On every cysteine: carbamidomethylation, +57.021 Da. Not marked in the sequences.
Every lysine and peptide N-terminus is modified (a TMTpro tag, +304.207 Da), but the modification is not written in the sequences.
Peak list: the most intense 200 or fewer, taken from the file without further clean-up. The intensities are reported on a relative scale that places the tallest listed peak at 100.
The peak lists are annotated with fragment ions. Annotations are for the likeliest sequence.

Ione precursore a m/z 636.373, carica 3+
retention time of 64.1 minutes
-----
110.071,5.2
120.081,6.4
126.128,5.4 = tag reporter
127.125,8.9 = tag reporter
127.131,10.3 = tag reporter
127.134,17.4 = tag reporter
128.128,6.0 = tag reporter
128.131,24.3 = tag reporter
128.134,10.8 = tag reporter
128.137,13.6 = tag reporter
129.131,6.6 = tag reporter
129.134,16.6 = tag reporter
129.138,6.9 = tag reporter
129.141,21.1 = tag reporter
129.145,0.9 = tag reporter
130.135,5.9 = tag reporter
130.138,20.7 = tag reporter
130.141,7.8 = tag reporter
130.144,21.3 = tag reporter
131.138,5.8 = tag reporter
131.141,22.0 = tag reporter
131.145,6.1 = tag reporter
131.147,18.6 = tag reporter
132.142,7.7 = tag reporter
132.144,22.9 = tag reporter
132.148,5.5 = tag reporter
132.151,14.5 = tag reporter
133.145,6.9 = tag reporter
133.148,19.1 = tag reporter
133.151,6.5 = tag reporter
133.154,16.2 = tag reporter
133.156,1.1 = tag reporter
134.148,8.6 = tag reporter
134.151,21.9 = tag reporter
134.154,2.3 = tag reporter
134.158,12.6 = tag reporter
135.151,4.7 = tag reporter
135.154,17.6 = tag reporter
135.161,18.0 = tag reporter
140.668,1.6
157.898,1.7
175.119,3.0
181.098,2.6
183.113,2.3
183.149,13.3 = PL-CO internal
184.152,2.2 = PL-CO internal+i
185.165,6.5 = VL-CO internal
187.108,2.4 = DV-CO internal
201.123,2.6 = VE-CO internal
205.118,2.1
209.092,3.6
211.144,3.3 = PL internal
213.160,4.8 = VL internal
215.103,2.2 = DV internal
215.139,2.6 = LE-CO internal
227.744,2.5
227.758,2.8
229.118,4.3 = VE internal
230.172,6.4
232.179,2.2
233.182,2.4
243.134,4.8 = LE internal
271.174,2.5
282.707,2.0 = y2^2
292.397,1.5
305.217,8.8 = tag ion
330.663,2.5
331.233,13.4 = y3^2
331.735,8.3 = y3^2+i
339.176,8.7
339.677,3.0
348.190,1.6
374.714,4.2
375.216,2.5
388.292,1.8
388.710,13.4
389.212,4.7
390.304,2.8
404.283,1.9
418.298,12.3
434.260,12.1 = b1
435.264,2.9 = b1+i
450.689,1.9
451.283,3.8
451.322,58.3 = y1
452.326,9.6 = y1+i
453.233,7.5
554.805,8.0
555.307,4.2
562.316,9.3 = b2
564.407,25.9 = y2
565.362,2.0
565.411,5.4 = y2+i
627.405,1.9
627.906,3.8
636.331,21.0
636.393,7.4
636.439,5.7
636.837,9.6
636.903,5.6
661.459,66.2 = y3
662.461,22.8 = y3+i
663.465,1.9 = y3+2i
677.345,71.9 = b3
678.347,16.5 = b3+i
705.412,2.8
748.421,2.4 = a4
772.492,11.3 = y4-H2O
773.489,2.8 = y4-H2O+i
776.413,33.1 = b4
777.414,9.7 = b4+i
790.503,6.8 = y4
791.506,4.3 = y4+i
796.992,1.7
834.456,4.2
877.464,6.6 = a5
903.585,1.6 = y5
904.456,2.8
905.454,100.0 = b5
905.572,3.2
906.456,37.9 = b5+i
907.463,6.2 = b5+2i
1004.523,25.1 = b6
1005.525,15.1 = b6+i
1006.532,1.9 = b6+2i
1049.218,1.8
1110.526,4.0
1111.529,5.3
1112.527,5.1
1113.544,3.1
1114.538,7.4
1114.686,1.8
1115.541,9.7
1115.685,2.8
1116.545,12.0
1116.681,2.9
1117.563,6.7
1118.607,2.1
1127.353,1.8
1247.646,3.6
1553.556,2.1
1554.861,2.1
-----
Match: EQDVEVLEPLK
Match probability: 99%
Runners-up: none in contention
Modifications: only the fixed ones
Formula: C73[13C]14H145N15[15N]4O27
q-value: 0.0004
From protein: Nucleosome-remodeling factor subunit BPTF (BPTF, Q12830)
Protein positions: 1449-1459
Species: Homo sapiens
Precursor neutral mass: 1906.097 Da
Order not shown by the fragments: none

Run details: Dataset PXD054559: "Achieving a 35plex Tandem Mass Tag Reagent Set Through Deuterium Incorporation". The sample is from Homo sapiens. Recorded for this sample: material: cells. The proteins underwent trypsin digestion. The spectra were recorded with HCD fragmentation.